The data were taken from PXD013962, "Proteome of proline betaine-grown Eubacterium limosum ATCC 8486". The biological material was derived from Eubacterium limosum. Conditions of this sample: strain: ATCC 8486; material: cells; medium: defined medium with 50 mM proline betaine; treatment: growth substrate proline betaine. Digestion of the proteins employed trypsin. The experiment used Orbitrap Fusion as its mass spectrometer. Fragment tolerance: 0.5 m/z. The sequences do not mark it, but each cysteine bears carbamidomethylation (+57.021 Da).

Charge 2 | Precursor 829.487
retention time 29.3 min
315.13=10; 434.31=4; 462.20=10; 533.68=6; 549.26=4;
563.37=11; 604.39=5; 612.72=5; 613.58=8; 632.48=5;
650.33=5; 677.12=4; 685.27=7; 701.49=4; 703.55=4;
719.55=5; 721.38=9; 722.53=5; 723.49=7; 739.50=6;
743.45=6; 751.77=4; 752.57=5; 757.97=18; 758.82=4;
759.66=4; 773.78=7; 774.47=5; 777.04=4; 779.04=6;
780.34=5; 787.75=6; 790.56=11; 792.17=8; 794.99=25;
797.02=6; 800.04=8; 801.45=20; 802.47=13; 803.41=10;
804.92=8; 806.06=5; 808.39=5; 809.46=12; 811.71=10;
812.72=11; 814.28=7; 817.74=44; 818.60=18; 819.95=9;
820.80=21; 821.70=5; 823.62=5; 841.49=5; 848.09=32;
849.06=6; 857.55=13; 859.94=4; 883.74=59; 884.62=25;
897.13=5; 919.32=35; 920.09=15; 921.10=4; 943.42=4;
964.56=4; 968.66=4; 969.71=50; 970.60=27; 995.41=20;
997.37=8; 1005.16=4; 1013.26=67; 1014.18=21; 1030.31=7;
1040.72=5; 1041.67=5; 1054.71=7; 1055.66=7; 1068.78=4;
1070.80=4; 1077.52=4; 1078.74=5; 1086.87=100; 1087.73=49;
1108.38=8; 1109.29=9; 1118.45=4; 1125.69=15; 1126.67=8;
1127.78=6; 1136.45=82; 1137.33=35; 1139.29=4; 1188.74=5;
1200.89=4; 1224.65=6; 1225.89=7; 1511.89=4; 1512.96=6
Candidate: RIMLSSLPGVAVTSVK 90%
Monoisotopic mass: 1656.9597 Da; Precursor neutral mass: 1656.959 Da; Order not shown by the fragments: R1-L7, P8-G9, T13-V15
Fragment annotation: 434.31 = y4 | 604.39 = y6 | 703.55 = y7 | 857.55 = y9 | 801.45 = b7 | 1054.71 = b10 | 1125.69 = b11 | 563.37 = b11++ | 1224.65 = b12 | 1511.89 = b15 | 315.13 = y3-H2O | 743.45 = y8-NH3 | 820.80 = precursor-H2O++ | 802.47 = b7 M+1